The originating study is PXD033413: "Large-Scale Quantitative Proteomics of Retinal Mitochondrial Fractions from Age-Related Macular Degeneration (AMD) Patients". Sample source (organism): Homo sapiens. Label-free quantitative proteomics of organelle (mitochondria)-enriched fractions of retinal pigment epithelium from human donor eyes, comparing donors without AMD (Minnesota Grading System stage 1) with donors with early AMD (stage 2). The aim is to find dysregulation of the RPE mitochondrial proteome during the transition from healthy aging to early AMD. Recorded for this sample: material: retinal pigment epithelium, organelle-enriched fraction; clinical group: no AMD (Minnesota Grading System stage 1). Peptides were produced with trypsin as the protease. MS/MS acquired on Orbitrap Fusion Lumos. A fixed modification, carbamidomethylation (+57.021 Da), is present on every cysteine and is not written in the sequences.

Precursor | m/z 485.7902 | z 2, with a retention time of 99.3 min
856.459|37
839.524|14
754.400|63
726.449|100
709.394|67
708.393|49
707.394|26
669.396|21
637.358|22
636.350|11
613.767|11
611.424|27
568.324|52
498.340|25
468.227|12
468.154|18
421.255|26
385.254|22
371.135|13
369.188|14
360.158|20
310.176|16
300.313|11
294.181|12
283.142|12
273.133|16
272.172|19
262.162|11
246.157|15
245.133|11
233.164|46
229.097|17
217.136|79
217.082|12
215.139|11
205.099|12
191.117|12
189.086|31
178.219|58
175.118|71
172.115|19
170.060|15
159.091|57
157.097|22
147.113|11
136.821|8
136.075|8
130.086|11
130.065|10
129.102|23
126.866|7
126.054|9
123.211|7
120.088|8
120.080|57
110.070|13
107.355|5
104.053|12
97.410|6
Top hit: MIDLIIPR (firm, 99%)
PTMs: none | Formula: C44H79N11O11S | Precursor mass error: -2.3 ppm | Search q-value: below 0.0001 | Protein match: Delta-1-pyrroline-5-carboxylate synthase (ALDH18A1, P54886) | Location: 551-558 | Measured neutral mass: 969.566 Da
Fragment annotation:
m/z 104.053: immonium M
m/z 175.118: y1
m/z 217.136: a2
m/z 245.133: b2
m/z 272.172: y2
m/z 360.158: b3
m/z 385.254: y3
m/z 498.340: y4
m/z 611.424: y5
m/z 726.449: y6